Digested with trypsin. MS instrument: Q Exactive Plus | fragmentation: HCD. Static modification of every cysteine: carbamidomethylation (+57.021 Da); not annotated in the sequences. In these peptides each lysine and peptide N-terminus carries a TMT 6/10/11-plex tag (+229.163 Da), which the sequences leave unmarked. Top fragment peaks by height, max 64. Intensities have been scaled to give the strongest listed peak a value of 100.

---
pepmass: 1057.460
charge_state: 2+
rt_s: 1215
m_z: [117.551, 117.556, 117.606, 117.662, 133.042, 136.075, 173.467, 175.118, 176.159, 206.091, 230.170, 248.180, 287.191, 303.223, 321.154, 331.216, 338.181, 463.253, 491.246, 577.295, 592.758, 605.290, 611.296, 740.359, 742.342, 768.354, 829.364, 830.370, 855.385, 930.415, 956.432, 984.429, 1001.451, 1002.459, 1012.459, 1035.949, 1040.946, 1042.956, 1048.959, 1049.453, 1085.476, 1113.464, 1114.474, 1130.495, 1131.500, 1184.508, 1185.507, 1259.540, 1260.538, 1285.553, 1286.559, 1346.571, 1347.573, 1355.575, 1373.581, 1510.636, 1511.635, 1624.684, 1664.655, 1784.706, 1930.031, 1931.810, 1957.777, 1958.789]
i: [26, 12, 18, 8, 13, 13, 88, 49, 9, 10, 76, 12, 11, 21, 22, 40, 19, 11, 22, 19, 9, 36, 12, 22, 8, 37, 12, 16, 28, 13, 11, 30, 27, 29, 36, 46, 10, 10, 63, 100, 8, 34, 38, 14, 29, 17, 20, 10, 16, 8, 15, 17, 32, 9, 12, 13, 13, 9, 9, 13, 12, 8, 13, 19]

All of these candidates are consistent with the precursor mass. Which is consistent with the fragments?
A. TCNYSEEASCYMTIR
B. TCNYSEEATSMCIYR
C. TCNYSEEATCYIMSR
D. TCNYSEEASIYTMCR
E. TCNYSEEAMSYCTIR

TCNYSEEATSMCIYR (B).

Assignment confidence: 99%
Fragment annotation:
imm C(cam) 133.042
imm Y 136.075
y1 175.118
whole tag 230.170
a1 303.223
y2-NH3 321.154
b1 331.216
y2 338.181
a2 463.253
b2 491.246
a3 577.295
b3 605.290
y4 611.296
a4 740.359
y5 742.342
b4 768.354
y6 829.364
b5 855.385
y7 930.415
a6 956.432
b6 984.429
y8 1001.451
y8 13C 1002.459
precursor-NH3^2 1048.959
precursor-NH3^2 13C 1049.453
a7 1085.476
b7 1113.464
b7 13C 1114.474
y9 1130.495
b8 1184.508
b8 13C 1185.507
y10 1259.540
y10 13C 1260.538
b9 1285.553
y11 1346.571
b10-NH3 1355.575